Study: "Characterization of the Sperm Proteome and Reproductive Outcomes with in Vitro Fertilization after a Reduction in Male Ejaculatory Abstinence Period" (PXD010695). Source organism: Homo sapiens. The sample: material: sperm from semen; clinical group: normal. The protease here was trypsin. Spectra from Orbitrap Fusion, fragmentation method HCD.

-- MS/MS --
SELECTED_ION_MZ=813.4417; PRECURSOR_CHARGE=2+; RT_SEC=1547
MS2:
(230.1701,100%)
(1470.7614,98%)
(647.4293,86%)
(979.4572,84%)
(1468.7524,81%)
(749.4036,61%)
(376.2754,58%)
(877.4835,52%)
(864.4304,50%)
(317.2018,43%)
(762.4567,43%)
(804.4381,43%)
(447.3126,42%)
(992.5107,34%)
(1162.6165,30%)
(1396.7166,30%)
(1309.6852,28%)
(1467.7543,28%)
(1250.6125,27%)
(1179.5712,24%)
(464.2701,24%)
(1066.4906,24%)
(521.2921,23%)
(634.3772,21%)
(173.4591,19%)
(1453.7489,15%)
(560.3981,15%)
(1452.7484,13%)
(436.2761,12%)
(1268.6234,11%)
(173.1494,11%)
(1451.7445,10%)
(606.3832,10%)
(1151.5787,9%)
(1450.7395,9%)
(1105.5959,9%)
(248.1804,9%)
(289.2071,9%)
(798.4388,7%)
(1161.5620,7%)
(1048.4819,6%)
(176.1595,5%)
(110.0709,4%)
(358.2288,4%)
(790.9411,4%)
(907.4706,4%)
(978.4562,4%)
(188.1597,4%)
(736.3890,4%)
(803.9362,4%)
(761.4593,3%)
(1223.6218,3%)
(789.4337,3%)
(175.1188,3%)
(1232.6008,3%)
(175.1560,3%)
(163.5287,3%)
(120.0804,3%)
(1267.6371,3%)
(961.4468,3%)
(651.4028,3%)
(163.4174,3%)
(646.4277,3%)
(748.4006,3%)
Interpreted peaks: [(376.2754, "y1 +K[TMT6plex]"), (447.3126, "y2 +A"), (560.3981, "y3 +L"), (647.4293, "y4 +S"), (762.4567, "y5 +D"), (877.4835, "y6 +D"), (992.5107, "y7 +D"), (1105.5959, "y8 +L"), (1162.6165, "y9 +G"), (1309.6852, "y10 +F"), (317.2018, "b1 +[TMT6plex]-S"), (464.2701, "b2 +F"), (521.2921, "b3 +G"), (634.3772, "b4 +L"), (749.4036, "b5 +D"), (864.4304, "b6 +D"), (979.4572, "b7 +D"), (1066.4906, "b8 +S"), (1179.5712, "b9 +L"), (1250.6125, "b10 +A"), (961.4468, "b7-H2O"), (1048.4819, "b8-H2O"), (1161.5620, "b9-H2O"), (1232.6008, "b10-H2O"), (289.2071, "a1"), (436.2761, "a2"), (606.3832, "a4"), (1151.5787, "a9"), (804.4381, "parent-H2O++"), (120.0804, "Imm-F"), (230.1701, "whole tag")]
Call: [TMT6plex]-SFGLDDDSLAK[TMT6plex]
Chance of being right: 99%
Next best: none close
Mods: a TMT 6/10/11-plex tag on the N-terminus and a TMT 6/10/11-plex tag on K11; Chemical formula: C66[13C]8H118N14[15N]2O24; Calculated mass: 1624.8714 Da; Error: -1.6 ppm; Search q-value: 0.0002; Order not shown by the fragments: none